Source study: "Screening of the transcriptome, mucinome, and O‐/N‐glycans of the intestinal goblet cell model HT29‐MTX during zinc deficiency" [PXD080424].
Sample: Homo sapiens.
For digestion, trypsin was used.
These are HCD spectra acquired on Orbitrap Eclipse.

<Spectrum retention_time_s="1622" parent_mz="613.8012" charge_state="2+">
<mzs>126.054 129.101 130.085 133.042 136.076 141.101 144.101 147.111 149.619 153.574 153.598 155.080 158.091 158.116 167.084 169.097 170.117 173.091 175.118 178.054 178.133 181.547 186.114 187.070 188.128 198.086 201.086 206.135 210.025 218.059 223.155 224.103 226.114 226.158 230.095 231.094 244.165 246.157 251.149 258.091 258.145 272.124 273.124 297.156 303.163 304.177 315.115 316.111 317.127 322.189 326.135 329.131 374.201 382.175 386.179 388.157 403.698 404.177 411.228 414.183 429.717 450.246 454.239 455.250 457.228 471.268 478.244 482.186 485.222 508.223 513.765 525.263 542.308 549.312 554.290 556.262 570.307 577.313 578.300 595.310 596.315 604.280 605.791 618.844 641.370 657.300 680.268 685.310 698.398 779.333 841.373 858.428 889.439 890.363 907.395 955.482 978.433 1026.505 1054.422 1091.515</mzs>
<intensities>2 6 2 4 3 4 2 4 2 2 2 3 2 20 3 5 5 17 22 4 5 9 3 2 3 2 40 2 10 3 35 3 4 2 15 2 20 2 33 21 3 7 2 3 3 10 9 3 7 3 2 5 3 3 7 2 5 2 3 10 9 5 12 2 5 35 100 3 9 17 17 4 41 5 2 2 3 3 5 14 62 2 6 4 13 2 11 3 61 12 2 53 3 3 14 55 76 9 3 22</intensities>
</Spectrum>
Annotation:
175.12,y1+
246.16,y2+
471.27,y4+
542.31,y5+
641.37,y6+
698.40,y7+
858.43,y8+
429.72,y8++
955.48,y9+
478.24,y9++
1026.51,y10+
513.77,y10++
201.09,b2+
272.12,b3+
685.31,b7+
158.09,y1-NH3+
454.24,y4-NH3+
173.09,a2+
657.30,a7+
141.10,int. AP-CO
169.10,int. AP
218.06,int. C[Carbamidomethyl]G
230.10,int. PC[Carbamidomethyl]-CO
258.09,int. PC[Carbamidomethyl]
297.16,int. APQ
315.12,int. PC[Carbamidomethyl]G
317.13,int. C[Carbamidomethyl]GV
329.13,int. APC[Carbamidomethyl]
414.18,int. PC[Carbamidomethyl]GV
485.22,int. PC[Carbamidomethyl]GVA
133.04,imm. C(cam)
Sequences that fit:
#1 AEAPC[Carbamidomethyl]GVAPQAR (99%)
Modified residues: carbamidomethylation on C5 | Elemental formula: C50H83N17O17S | Explained intensity: 53% | Backbone bonds with an ion: 9 of 11 | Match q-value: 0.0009 | Taxon: Homo sapiens | Specificity: one end was not made by the enzyme